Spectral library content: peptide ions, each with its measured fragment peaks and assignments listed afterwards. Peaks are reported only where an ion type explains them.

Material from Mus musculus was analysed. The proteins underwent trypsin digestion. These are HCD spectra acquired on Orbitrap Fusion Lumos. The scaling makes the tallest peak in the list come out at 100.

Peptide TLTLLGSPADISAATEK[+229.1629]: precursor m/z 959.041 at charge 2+
187.144 73 a2
197.128 12 b2-H2O
199.181 8 internal-LL-CO
215.139 65 b2
227.176 8 internal-LL
230.170 49 intact tag
272.160 10 internal-ISA
284.124 44 internal-PAD
298.176 93 b3-H2O
316.187 45 b3
371.156 8 internal-SPAD
376.276 63 y1
397.209 12 internal-PADI
411.261 35 b4-H2O
505.319 27 y2
606.367 59 y3
677.403 54 y4
748.441 38 y5
835.473 86 y6
948.556 43 y7
1063.583 19 y8
1134.622 11 y9
1231.673 78 y10
1232.677 100 y10 isotope
1318.704 10 y11
1375.727 31 y12
Estimated probability: 99%

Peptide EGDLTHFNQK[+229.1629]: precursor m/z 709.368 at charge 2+
211.119 4 internal-TH-CO
230.170 28 intact tag
239.114 12 internal-TH
257.140 12 internal-HF-CO
284.088 20 b3-H2O
285.134 15 internal-HF
302.098 17 b3
376.276 32 y1
386.182 5 internal-THF
443.243 4 y5-NH3^2
451.756 23 y5^2
487.308 5 y2-NH3
498.219 8 b5-H2O
502.280 4 y6^2
504.334 27 y2
601.350 9 y3-NH3
618.377 71 y3
625.294 7 a6
635.278 12 b6-H2O
653.289 9 b6
700.361 5 precursor-H2O^2
748.419 9 y4-NH3
765.445 100 y4
772.362 5 a7
800.357 5 b7
902.503 31 y5
1003.550 11 y6
Estimated probability: 99%

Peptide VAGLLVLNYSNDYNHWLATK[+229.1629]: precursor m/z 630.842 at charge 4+
136.075 66 imm. Y
143.118 26 a2
171.113 23 b2
185.165 18 internal-LV-CO
213.160 11 internal-LV
228.134 38 b3
230.170 17 intact tag
242.150 25 internal-AGL
252.109 12 internal-NH
284.197 21 internal-GLL
313.223 19 a4
341.218 22 b4
355.234 24 internal-AGLL
376.276 45 y1
426.307 21 a5
454.302 35 b5
477.323 50 y2
548.360 97 y3
553.371 12 b6
661.444 100 y4
789.399 19 y11^2
847.523 79 y5
984.582 23 y6
Estimated probability: 99%

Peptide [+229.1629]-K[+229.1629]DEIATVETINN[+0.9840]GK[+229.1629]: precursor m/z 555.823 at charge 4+
230.170 19 intact tag
351.731 14 b2^2
376.276 32 y1
416.253 22 b3^2
433.297 79 y2
472.795 22 b4^2
508.313 52 b5^2
530.314 5 y3-H2O
548.325 51 y3
549.832 70 b6-H2O^2
558.837 100 b6^2
599.366 25 b7-H2O^2
608.371 43 b7^2
645.341 24 y4-NH3
662.367 68 y4
672.892 90 b8^2
714.411 53 b9-H2O^2
723.416 19 b9^2
831.498 5 b3
944.581 5 b4
1015.617 10 b5
1098.655 5 b6-H2O
1116.665 8 b6
Estimated probability: 99%

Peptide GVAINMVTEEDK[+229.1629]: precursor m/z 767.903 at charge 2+
157.097 22 b2
157.134 10 internal-AI-CO
185.128 5 internal-AI
218.096 7 internal-NM-CO
228.134 46 b3
230.170 30 intact tag
246.091 12 internal-NM
299.172 13 internal-AIN
345.159 7 internal-NMV
359.175 5 internal-INM
376.276 51 y1
430.212 3 internal-AINM
438.235 7 b5-NH3
491.303 22 y2
586.302 3 b6
602.335 3 y3-H2O
620.345 30 y3
731.377 6 y4-H2O
749.388 27 y4
832.424 5 y5-H2O
850.435 100 y5
931.493 4 y6-H2O
949.503 51 y6
1080.544 22 y7
1177.560 5 y8-NH3
1194.585 29 y8
Estimated probability: 99%